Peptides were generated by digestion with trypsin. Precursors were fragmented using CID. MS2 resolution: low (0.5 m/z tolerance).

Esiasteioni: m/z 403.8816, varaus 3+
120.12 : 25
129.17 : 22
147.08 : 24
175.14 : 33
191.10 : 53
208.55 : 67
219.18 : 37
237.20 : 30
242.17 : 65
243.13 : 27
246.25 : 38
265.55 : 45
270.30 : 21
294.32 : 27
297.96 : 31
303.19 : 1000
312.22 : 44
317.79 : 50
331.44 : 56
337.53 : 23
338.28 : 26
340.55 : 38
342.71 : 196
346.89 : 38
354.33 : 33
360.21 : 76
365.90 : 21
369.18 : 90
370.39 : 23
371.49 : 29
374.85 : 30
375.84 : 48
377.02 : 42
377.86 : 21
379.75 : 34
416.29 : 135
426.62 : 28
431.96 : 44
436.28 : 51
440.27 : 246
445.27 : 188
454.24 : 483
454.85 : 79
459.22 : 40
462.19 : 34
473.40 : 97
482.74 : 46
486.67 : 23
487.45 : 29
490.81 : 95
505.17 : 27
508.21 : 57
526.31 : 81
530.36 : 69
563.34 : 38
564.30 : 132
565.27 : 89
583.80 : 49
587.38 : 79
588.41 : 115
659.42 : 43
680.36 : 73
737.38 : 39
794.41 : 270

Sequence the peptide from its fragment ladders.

The neutral mass is 1208.623 Da for the 3+ precursor at m/z 403.8816.

y ions: C-terminus first, starting mass water plus a proton (19.018):
y1 175.14: +156.12 = R
y2 246.25: +71.11 = A
y3 303.19: +56.94 = G
y4 416.29: +113.10 = L/I
y5 473.40: +57.11 = G
y6 530.36: +56.96 = G
y7 587.38: +57.02 = G
The gap from the last y ion to the whole peptide (MH+) is 622.25, which corresponds to unidentified residues

Beginning at a proton (1.007), read the b ions from the N-terminus:
b? 338.28: +337.27 = unidentified residues
b? 526.31: +188.03 = a mass that would fit G + M, or S + T
b? 680.36: +154.05 = a mass that would fit G + P
b? 737.38: +57.02 = G
b? 794.41: +57.03 = G

The complement of y 587.38 lies 96.95 from b 526.31: P

These singly charged ions give only part of the sequence: [337.27 Da][188.03 Da]PGGGLGAR. L is written for L/I.

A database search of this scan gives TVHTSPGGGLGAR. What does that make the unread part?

337.27 = TVH (calculated 337.175)
188.03 = TS (calculated 188.080)
Peptide mass: 1208.626 Da (calculated).

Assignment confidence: confident, 99%
Ions assigned: 175.14 (y1+), 246.25 (y2+), 294.32 (y7++), 303.19 (y3+), 312.22 (b6++), 338.28 (b3+), 342.71 (y8++), 369.18 (b8++), 416.29 (y4+), 445.27 (b10-H2O++), 454.24 (b10++), 473.40 (y5+), 482.74 (b11++), 526.31 (b5+), 530.36 (y6+), 587.38 (y7+), 680.36 (b7+), 737.38 (b8+), 794.41 (b9+)